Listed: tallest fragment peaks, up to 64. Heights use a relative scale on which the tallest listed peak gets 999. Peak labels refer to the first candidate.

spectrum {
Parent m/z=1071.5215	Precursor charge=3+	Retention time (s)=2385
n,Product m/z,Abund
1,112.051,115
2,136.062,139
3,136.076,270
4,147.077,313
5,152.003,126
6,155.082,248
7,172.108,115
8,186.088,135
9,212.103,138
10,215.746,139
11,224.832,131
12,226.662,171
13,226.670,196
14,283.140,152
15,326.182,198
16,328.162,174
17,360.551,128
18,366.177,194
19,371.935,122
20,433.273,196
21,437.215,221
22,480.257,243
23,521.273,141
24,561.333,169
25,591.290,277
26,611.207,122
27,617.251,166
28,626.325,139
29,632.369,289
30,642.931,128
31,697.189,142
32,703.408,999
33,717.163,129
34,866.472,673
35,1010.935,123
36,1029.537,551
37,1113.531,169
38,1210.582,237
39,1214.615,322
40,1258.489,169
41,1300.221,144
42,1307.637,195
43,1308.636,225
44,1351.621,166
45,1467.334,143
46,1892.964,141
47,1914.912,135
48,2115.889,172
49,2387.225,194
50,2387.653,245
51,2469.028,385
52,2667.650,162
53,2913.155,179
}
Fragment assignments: 147.077 y1 +Q | 1113.531 y10 | 1210.582 y11 +P | 1307.637 y12 +P | 433.273 b1 +[TMTpro]-Q | 561.333 b2 +Q | 632.369 b3 +A | 703.408 b4 +A | 866.472 b5 +Y | 1029.537 b6 +Y | 1214.615 b8 +GQ | 328.162 y3-H2O | 212.103 internal GPG | 283.140 internal GPQ | 366.177 internal PGPGG | 437.215 internal PGGPQ | 521.273 internal PPPTQ | 136.076 immonium Y | 1308.636 y12 isotope
Rank 1: [TMTpro]-QQAAYYGQTPGPGGPQPPPTQQGQQQAQ
Estimated confidence: 0.90
Modified residues: a TMTpro tag on the N-terminus | Share of listed intensity explained: 50% | Precursor neutral mass: 3211.543 Da

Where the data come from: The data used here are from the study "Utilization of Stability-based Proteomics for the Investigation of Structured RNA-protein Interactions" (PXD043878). The origin of the sample is Homo sapiens. Experimental condition: strain: LNCaP; material: nuclear lysate. Peptides were generated by digestion with trypsin. Acquisition details: instrument Orbitrap Exploris 480, fragmentation HCD.